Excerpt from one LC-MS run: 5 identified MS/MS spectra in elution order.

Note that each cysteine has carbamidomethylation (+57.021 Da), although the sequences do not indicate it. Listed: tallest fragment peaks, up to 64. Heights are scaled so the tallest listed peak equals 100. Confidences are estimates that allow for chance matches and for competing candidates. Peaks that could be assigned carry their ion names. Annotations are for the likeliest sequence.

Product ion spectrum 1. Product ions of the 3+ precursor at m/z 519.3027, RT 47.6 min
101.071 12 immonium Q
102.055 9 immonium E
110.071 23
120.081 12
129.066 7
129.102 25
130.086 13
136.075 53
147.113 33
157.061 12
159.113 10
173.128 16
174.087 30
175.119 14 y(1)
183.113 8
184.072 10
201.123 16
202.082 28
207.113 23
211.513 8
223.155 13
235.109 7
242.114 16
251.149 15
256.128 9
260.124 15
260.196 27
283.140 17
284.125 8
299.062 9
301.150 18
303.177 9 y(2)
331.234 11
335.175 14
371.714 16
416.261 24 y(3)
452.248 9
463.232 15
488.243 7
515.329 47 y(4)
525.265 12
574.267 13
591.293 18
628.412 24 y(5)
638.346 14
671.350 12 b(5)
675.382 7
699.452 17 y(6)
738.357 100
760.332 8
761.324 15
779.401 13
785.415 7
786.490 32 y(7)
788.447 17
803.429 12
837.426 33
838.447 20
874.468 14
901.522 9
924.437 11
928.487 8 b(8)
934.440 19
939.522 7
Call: RKQEEVSAIVIQR (confidence 95%)

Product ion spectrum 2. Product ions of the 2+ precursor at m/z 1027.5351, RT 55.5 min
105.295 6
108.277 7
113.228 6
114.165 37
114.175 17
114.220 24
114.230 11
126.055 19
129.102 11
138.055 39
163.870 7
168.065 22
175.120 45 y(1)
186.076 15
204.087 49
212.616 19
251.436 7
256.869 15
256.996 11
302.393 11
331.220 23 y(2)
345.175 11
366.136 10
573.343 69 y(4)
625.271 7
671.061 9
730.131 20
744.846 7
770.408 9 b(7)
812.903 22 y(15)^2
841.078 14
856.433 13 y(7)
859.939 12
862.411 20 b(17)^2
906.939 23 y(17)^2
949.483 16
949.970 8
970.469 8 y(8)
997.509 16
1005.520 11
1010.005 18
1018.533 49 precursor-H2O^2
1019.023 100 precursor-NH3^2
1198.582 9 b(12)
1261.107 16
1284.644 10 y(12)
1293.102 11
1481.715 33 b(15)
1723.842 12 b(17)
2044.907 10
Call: LKTSPNEGLSGNPADLERR (confidence 90%)

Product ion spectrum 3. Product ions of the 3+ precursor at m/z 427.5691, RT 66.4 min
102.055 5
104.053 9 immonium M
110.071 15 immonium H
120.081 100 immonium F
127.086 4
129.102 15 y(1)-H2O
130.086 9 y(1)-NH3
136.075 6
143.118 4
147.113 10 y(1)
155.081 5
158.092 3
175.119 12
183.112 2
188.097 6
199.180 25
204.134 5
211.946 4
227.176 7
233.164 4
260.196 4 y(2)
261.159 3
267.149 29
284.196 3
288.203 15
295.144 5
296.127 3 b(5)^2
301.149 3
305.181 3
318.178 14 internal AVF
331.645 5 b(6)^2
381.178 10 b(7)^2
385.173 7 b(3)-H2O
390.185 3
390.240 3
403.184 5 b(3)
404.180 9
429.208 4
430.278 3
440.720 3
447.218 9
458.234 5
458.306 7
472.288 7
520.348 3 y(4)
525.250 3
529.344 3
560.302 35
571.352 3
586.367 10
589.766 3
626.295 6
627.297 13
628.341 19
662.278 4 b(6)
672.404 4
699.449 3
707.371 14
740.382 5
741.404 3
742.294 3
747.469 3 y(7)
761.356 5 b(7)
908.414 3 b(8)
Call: HQHMGAVFLLK (confidence 95%)
Probable co-eluting peptide: GPLGVALAR (2+, m/z 427.27): b(2) 155.081, y(1) 175.119, y(4) 430.278, y(5) 529.344, y(6) 586.367, y(7) 699.449

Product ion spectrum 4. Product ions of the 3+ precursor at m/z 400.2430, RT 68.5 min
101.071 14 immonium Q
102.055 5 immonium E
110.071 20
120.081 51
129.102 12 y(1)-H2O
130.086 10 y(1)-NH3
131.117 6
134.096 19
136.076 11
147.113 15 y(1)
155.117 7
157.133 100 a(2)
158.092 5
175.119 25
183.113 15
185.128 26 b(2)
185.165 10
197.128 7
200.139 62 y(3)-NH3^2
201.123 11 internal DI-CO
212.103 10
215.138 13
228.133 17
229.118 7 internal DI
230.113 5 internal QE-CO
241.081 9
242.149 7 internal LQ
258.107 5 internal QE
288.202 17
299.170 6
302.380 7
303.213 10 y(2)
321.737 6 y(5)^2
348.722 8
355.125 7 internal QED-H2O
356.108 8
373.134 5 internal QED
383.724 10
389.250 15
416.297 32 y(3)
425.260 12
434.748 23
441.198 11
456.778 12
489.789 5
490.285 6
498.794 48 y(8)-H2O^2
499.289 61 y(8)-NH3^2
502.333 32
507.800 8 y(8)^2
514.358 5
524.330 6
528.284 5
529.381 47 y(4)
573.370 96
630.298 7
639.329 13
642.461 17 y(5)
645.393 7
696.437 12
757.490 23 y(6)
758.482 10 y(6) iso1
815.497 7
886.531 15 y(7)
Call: ALQEDILLRK (confidence 98%)

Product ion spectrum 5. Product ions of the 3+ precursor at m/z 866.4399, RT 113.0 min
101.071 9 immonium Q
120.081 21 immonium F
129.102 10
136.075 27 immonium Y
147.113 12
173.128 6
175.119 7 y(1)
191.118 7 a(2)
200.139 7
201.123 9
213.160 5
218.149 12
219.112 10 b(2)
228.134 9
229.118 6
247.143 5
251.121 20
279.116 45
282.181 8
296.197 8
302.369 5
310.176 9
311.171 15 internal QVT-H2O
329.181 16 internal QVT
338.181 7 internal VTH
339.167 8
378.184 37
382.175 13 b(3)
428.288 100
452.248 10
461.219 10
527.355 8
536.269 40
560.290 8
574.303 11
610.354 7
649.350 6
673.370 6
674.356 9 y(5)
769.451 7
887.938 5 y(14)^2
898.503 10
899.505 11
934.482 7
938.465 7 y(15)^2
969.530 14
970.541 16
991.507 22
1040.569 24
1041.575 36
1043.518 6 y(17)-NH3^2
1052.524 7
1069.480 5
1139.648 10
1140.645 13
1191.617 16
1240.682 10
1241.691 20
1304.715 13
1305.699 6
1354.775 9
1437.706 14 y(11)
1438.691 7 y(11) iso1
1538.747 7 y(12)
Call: FAYIQVTHVTPFFDEKELQER (confidence 90%)
Probable co-eluting peptide: MFVLTVAAENQVPLAK (2+, m/z 865.98): y(1) 147.113, y(2) 218.149, b(2) 279.116, b(3) 378.184, y(4) 428.288, y(5) 527.355, y(7) 769.451, y(8) 898.503, y(9) 969.530, y(10) 1040.569, y(11) 1139.648, y(12) 1240.682

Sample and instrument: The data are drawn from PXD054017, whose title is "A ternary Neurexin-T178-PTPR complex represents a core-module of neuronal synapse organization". Organisms in this study: Mus musculus and Rattus norvegicus. Cleavage enzyme: trypsin. MS/MS fragmentation: HCD.